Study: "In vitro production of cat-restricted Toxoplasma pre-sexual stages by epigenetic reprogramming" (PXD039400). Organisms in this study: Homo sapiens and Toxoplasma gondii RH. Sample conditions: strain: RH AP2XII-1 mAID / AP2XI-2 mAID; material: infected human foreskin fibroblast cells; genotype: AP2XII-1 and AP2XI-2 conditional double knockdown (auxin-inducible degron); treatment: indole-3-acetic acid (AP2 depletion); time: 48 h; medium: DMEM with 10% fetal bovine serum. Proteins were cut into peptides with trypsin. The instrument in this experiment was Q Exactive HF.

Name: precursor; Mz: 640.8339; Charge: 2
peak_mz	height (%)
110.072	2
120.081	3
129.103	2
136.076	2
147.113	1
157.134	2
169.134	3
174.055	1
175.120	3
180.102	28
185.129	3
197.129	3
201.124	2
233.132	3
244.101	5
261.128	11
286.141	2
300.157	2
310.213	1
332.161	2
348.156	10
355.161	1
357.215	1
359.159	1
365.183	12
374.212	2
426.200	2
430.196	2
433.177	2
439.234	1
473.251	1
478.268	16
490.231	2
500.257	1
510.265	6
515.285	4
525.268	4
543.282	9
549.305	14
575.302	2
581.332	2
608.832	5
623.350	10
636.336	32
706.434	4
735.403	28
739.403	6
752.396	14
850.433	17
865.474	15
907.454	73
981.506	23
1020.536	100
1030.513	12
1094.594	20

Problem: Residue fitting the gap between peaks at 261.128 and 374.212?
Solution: The separation is 113.084, consistent with leucine or isoleucine (L/I) at residue mass 113.084.

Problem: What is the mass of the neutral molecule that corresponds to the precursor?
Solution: 1279.653 Da, found by subtracting 1.00728 from the m/z and multiplying the difference by 2.

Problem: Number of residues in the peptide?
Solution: The peptide is 11 residues long.

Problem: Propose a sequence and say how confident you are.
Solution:
1. LM(ox)LGDVSALW(diox)K [highly likely]

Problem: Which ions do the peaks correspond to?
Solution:
| m/z | ion |
|---|---|
| 129.103 | y1-H2O |
| 147.113 | y1 |
| 157.134 | int(AL-CO) |
| 185.129 | int(AL) |
| 197.129 | b2-CH4SO |
| 233.132 | a2 |
| 261.128 | b2 |
| 286.141 | int(LGD) |
| 310.213 | b3-CH4SO |
| 332.161 | int(LW(diox)) |
| 348.156 | y2-NH3 |
| 359.159 | int(GDVS) |
| 365.183 | y2 |
| 374.212 | b3 |
| 433.177 | int(M(ox)LGD) |
| 478.268 | y3 |
| 490.231 | int(SALW(diox)) |
| 549.305 | y4 |
| 581.332 | b6-CH4SO |
| 608.832 | precursor-CH4SO++ |
| 636.336 | y5 |
| 735.403 | y6 |
| 739.403 | b8-CH4SO |
| 850.433 | y7 |
| 907.454 | y8 |
| 1020.536 | y9 |

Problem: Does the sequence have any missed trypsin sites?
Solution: None.

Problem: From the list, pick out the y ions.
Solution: y1, y2, y3, y4, y5, y6, y7, y8 and y9.